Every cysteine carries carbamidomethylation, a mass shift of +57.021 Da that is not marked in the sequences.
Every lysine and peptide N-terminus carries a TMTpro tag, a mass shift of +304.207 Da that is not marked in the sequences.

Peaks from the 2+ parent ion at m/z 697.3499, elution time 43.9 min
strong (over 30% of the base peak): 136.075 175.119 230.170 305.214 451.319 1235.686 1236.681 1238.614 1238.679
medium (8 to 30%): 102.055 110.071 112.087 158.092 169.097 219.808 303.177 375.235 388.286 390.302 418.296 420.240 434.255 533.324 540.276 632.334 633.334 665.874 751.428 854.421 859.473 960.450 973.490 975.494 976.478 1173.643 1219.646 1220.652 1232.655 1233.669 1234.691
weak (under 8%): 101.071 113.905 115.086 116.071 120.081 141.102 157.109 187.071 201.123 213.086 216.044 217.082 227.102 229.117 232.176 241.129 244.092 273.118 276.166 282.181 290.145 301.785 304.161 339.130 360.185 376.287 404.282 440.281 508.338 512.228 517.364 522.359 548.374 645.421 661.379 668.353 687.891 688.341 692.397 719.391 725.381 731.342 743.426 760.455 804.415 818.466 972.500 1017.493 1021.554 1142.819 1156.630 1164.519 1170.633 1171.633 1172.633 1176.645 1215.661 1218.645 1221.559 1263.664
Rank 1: ESFGEYTTR
Confidence in the match: 99%
Chemical formula: C55[13C]7H93N13[15N]2O21
Precursor error: +0.5 ppm
Share of listed intensity explained: 27%
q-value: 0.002
Order not shown by the fragments: S2-F3
Fragment assignments:
* 175.119 = y1
* 276.166 = y2
* 540.276 = y4
* 960.450 = y8
* 434.255 = b1
* 668.353 = b3
* 725.381 = b4
* 854.421 = b5
* 1017.493 = b6
* 157.109 = y1-H2O
* 158.092 = y1-NH3
* 360.185 = y3-NH3
* 688.341 = prec-H2O^2+
* 102.055 = immonium E
* 112.087 = immonium R-NH3
* 120.081 = immonium F
* 136.075 = immonium Y
* 305.214 = whole tag
Likely co-fragmented peptide: LVQDQESLR [z=2] - y3 375.235, b2 517.364, y5 632.334, b3 645.421, b4 760.455

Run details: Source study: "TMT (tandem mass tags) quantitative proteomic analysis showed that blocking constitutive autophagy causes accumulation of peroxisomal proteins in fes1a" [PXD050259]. In terms of species, the sample is from Arabidopsis thaliana. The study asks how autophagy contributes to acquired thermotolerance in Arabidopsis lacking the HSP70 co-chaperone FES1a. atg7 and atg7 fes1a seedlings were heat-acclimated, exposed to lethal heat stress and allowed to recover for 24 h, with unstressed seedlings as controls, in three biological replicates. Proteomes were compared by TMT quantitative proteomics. Recorded for this sample: material: seedlings; medium: MS solid medium. Proteins were subjected to digestion with trypsin. The peptide ions were fragmented by HCD; the mass spectrometer was Q Exactive HF.